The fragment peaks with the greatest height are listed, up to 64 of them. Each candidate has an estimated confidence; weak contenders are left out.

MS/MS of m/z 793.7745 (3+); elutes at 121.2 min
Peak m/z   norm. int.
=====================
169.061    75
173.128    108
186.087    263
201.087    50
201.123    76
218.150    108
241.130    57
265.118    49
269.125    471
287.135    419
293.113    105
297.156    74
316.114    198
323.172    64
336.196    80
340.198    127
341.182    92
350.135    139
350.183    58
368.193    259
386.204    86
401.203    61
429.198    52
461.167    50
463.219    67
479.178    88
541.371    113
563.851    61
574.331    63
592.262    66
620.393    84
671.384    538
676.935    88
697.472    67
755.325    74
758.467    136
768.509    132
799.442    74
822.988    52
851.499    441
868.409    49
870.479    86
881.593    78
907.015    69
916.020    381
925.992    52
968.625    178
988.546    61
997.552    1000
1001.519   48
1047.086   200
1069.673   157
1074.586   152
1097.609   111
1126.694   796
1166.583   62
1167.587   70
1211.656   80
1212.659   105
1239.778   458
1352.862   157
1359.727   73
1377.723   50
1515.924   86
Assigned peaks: 997.552 y18^2+, 1126.694 y11, 269.125 b3-H2O, 1239.778 y12, 851.499 y16^2+, 287.135 b3, 916.020 y17^2+, 186.087 b2, 368.193 b4-H2O, 1047.086 y19^2+, 968.625 y9, 1069.673 y10, 1352.862 y13, 350.135 int. YEG, 758.467 y14^2+, 768.509 y7, 541.371 y5, 1097.609 y20^2+, 218.150 y2, 293.113 int. YE, 676.935 y13^2+, 479.178 int. YEGE, 1515.924 y14, 386.204 b4, 620.393 y12^2+, 881.593 y8, 201.123 y2-NH3, 169.061 b2-NH3, 907.015 y17-H2O^2+, 697.472 y6, 463.219 int. GEYL, 563.851 y11^2+, 988.546 y18-H2O^2+, 822.988 y15^2+, 265.118 int. YE-CO
Leading candidate: ANTVYEGEYLLGTSIARPLIAK, 0.90
Modified residues: none; Formula: C108H175N27O33; Theoretical neutral mass: 2378.2846 Da; Precursor mass error: +7.2 ppm; Share of listed intensity explained: 72%; Cleavages seen: 17 of 21; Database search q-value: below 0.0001; Precursor neutral mass: 2378.302 Da; Residues whose order the peaks leave open: A1-N2, P18-I20, A21-K22
Probable second peptide in the scan: AEDIVSPGHIFPLMAQPGGTLAR (3+, m/z 793.08): 201.087 b2, 316.114 b3, 429.198 b4, 574.331 y6, 671.384 y7, 799.442 y8, 870.479 y9, 1001.519 y10, 1166.583 b11, 1211.656 y12

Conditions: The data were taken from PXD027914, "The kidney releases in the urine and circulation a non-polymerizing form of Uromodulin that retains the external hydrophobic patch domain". Conditions of this sample: organism: Homo sapiens; method: Orbitrap Fusion Lumos, trypsin digest, EThcD. Digestion: trypsin. Frag. method: HCD.